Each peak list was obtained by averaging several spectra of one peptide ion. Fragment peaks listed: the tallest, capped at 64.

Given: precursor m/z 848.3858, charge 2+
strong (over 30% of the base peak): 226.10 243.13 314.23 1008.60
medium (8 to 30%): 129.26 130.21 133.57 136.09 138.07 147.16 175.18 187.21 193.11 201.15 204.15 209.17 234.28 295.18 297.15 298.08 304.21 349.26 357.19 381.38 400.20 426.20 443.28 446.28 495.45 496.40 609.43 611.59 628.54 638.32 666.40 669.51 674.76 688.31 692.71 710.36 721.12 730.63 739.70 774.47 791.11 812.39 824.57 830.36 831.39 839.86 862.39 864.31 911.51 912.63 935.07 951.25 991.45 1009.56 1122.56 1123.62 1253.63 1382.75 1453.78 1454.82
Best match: NQAEMNPSNTIFDSK [99%]
Mods: none | Formula: C70H110N20O27S | Calculated mass: 1694.7570 Da | Order not shown by the fragments: N1-Q2
Ion assignments:
129.26 y1-H2O
147.16 y1
226.10 b2-NH3
234.28 y2
243.13 b2
297.15 b3-NH3
314.23 b3
349.26 y3
426.20 b4-NH3
443.28 b4
496.40 y4
609.43 y5
688.31 b6
710.36 y6
824.57 y7
911.51 y8
1008.60 y9
1009.56 y9 isotope
1122.56 y10
1123.62 y10 isotope
1253.63 y11
1382.75 y12
1453.78 y13
1454.82 y13 isotope

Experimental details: The analysed material came from Zea mays. Fragmentation was done with HCD. MS2 resolution: low (0.5 m/z tolerance).